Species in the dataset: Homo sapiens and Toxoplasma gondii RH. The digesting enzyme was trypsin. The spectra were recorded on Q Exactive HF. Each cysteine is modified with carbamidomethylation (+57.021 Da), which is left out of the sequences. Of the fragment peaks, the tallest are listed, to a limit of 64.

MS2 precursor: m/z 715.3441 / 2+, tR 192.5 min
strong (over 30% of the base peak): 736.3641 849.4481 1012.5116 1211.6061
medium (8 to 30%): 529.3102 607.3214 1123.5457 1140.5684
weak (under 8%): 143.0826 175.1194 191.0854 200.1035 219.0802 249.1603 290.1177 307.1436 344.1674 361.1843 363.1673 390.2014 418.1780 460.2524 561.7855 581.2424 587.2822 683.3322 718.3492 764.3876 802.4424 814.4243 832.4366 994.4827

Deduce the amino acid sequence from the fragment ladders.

From precursor m/z 715.3441 and charge 2+, the neutral mass comes to 1428.674 Da.

Reading from the C-terminal end, the y series starts at water plus a proton (19.018):
y1 175.1194: +156.1016 = R
y? 361.1843: +186.0649 = a gap that could be W, or A + D, or E + G
y? 460.2524: +99.0681 = V
y? 607.3214: +147.0690 = F
y? 736.3641: +129.0427 = E
y? 849.4481: +113.0840 = L/I
y? 1012.5116: +163.0635 = Y
y? 1140.5684: +128.0568 = Q
y? 1211.6061: +71.0377 = A
MH+ - last y ion: 218.07 = a gap that could be A + M(+15.99), or M + S

b ions in order from the N-terminus, measured from a proton (1.007):
b2 219.0802: +218.0729 = a gap that could be A + M(+15.99), or M + S
b3 290.1177: +71.0375 = A
b4 418.1780: +128.0603 = Q
b5 581.2424: +163.0644 = Y

From these steps alone: (218.0729 Da)AQYLEFV(186.0649 Da)R. Each L may be isoleucine.

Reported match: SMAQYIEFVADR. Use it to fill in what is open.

218.0729 = SM (calculated 218.073)
186.0649 = AD (calculated 186.064)
Its calculated mass is 1428.671 Da, and the precursor gives 1428.674.

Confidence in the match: 99%
Peaks accounted for:
ion	m/z
y(1)	175.12
a(2)	191.09
int(AQ)	200.10
b(2)	219.08
b(3)	290.12
y(3)	361.18
int(AQY)	363.17
int(IEF)	390.20
b(4)	418.18
y(4)	460.25
y(9)-H2O^2+	561.79
b(5)	581.24
y(5)	607.32
y(6)-H2O	718.35
y(6)	736.36
y(7)	849.45
y(8)	1012.51
y(9)-NH3	1123.55
y(9)	1140.57
y(10)	1211.61